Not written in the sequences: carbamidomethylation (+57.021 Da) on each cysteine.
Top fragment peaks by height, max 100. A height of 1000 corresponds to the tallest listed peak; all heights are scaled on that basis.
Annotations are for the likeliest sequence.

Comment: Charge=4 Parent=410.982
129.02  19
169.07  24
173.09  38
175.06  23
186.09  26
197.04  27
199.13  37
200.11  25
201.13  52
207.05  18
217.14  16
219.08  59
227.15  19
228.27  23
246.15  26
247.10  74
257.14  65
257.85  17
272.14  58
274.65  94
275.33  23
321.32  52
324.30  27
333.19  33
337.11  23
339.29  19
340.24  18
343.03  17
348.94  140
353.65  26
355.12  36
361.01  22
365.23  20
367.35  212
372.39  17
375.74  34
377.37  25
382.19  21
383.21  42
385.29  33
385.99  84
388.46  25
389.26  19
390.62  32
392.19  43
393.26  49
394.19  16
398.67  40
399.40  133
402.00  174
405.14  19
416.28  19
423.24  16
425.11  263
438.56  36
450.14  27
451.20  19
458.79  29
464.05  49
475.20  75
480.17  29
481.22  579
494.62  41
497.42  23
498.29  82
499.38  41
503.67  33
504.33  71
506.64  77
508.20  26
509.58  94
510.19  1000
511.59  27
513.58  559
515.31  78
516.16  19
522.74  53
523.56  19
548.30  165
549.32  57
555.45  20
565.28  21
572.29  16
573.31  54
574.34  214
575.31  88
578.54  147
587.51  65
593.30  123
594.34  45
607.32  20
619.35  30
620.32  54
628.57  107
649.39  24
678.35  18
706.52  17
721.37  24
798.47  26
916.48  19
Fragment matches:
a2	173.09
b2	201.13
y12³⁺	481.22
y13³⁺	510.19
y4	513.58
Peptide: LSQDRDLSNVPLRK, probable, 90%
Modified residues: none
Chemical formula: C69H121N23O23
Theoretical neutral mass: 1639.9006 Da
Matched intensity: 32%
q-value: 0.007
Source protein: serine-type D-Ala-D-Ala carboxypeptidase (HNR31_003774, A0A7V9ZA98)
Protein positions: 100-113
Order not fixed by the main ion series: Q3-V10, P11-K14

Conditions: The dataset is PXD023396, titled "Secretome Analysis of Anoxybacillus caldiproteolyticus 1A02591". Species of origin: Thermaerobacillus caldiproteolyticus. Experimental condition: strain: 1A02591; material: culture supernatant (secretome); medium: casein medium (0.3% casein, 0.2% yeast extract, artificial seawater, pH 7.5); time: 12 h growth at 55°C; extract: TCA/acetone precipitated proteins, trypsin digest; genome: JAEILW000000000. The digest was prepared with trypsin. The measurements used LTQ Orbitrap Elite as the mass spectrometer and CID for fragmentation. The fragment scans are low resolution (about ±0.5 m/z).